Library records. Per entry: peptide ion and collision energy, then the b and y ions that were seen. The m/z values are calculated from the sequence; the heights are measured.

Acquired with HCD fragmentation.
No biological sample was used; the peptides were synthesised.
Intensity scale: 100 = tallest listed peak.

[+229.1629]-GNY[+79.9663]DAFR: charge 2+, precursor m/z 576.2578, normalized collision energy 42
393.224:100 y3
759.291:97 b4
175.119:95 y1
830.328:28 b5
401.235:23 b2
322.187:17 y2
287.192:12 b1
644.264:12 b3
508.251:5 y4
865.324:4 y6

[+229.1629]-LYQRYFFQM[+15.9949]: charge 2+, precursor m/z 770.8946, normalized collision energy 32
688.372:100 b8^2
624.342:28 b7^2
343.254:26 b1
1247.677:19 b7
550.808:15 b6^2
506.318:13 b2
166.053:10 y1
395.742:10 b4^2
634.376:10 b3
1198.535:10 y8
1100.609:7 b6
294.112:6 y2
441.180:5 y3
477.274:5 b5^2
790.477:5 b4
1375.736:4 b8
1035.472:3 y7
953.541:2 b5
907.413:1 y6

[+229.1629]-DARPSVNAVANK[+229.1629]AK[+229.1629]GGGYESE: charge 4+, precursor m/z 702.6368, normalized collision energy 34
884.486:100 y13^2
345.197:86 b1
286.671:44 b3^2
821.783:44 y20^3
235.092:24 y2
485.269:22 b7^2
570.322:22 b9^2
148.060:20 y1
520.788:20 b8^2
834.951:16 y12^2
605.841:14 b10^2
561.330:13 b12^3
977.026:11 y15^2
416.234:9 b2
585.009:9 b13^3
799.433:9 y11^2
572.335:8 b3
662.862:8 b11^2
378.714:6 b5^2
920.004:6 y14^2
1118.602:6 y18^2
428.248:5 b6^2
742.411:5 y10^2
858.485:5 b19^3
1055.521:5 y8
1126.558:5 y9
704.095:4 b14^3
798.104:4 y19^3
364.135:3 y3
669.388:3 b4
746.071:3 y18^3
761.116:3 b17^3
815.471:3 b18^3
855.489:3 b6
877.010:3 b13^2
887.496:3 b20^3
1026.560:3 y16^2
1040.569:3 b8
335.198:1 b4^2
723.102:1 b15^3
756.420:1 b5

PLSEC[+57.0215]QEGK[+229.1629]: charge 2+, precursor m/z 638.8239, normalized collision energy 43
433.297:100 y2
562.340:59 y3
211.144:56 b2
376.276:29 y1
298.176:28 b3
850.429:25 y5
690.398:24 y4
1066.504:14 y7
427.219:9 b4
979.472:8 y6

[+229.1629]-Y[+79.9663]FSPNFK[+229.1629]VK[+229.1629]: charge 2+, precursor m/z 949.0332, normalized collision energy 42
473.200:100 b1
376.276:93 y1
475.344:41 y2
620.268:33 b2
707.300:26 b3
1190.766:26 y6
832.602:25 y3
595.887:24 y6^2
979.670:14 y4
918.396:11 b5
1277.798:10 y7
711.865:9 b7^2
1065.464:8 b6
639.403:7 y7^2
1424.867:6 y8
712.937:5 y8^2
1093.713:5 y5
490.339:3 y4^2

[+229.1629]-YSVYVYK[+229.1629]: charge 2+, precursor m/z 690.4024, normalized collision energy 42
376.276:100 y1
480.266:27 b2
742.397:25 b4
579.334:23 b3
539.339:22 y2
393.234:18 b1
638.407:12 y3
801.471:10 y4
841.466:8 b5
987.571:4 y6
900.539:2 y5
1004.529:2 b6

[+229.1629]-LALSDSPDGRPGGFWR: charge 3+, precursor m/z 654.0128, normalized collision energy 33
466.746:100 y8^2
616.302:94 y11^2
729.434:56 b5
719.362:22 y6
1028.546:21 b8
175.119:13 y1
621.338:12 b10^2
343.254:10 b1
816.466:9 b6
414.291:8 b2
527.375:8 b3
360.185:6 y6^2
800.420:6 b14^2
809.392:6 y15^2
893.460:5 b15^2
572.786:3 y10^2
614.407:3 b4
773.873:3 y14^2
524.260:2 y9^2
622.310:2 y5
673.815:2 y12^2
717.331:2 y13^2
726.886:2 b13^2
932.485:2 y8

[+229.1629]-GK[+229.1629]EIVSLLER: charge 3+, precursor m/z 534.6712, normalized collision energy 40
175.119:100 y1
536.842:92 b6^2
387.250:50 b3^2
593.384:41 b7^2
493.326:36 b5^2
443.792:34 b4^2
617.362:20 y5
714.447:20 b9^2
716.430:16 y6
829.514:16 y7
649.926:13 b8^2
958.557:9 y8
304.162:5 y2
417.246:5 y3
530.330:5 y4
658.411:5 y9^2
287.192:4 b1
1072.677:4 b6
322.728:3 b2^2
773.492:3 b3
886.576:3 b4
985.645:3 b5
1185.761:2 b7

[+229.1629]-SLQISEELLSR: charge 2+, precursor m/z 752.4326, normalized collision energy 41
558.345:100 b3
1016.546:90 b7
317.202:71 b1
175.119:69 y1
671.429:47 b4
488.319:46 y4
430.286:43 b2
887.504:42 b6
617.362:35 y5
833.436:35 y7
758.461:29 b5
946.520:26 y8
1074.579:24 y9
1187.663:22 y10
1129.630:21 b8
262.151:19 y2
375.235:11 y3
746.404:7 y6
1242.714:3 b9

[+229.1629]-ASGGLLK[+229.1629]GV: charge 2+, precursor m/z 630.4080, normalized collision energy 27
543.358:100 b7^2
301.207:46 b1
571.869:32 b8^2
959.609:24 y8
532.366:23 y3
388.239:20 b2
615.366:19 b5
645.450:16 y4
728.450:14 b6
872.577:9 y7
502.282:7 b4
445.261:6 b3
815.555:6 y6

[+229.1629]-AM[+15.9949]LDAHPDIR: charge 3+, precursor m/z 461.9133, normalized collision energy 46
288.203:100 y2
175.119:32 y1
301.207:22 b1
500.283:16 y4
448.243:9 b2
676.354:8 b4
403.230:5 y3
250.645:1 y4^2
319.174:1 y5^2
561.327:1 b3
637.342:1 y5
708.379:1 y6

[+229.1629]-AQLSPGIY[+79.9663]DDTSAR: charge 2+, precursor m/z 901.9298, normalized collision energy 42
429.266:100 b2
434.236:82 y4
301.207:64 b1
175.119:43 y1
549.263:36 y5
542.350:35 b3
629.382:35 b4
783.456:13 b6
246.156:12 y2
333.188:11 y3
1174.478:7 y10
1077.425:6 y9
896.540:5 b7
664.290:4 y6
907.319:2 y7
587.742:1 y10^2
726.435:1 b5
1261.510:1 y11
1374.594:1 y12

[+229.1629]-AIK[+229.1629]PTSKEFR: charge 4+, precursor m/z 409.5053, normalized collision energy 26
386.278:100 b3^2
451.230:49 y3
528.845:45 b6^2
485.328:28 b5^2
322.187:19 y2
666.357:16 y5
579.325:13 y4
175.119:11 y1
432.732:10 y7^2
592.892:9 b7^2
438.611:8 b8^3
333.682:7 y5^2
767.405:6 y6
290.166:5 y4^2
864.457:4 y7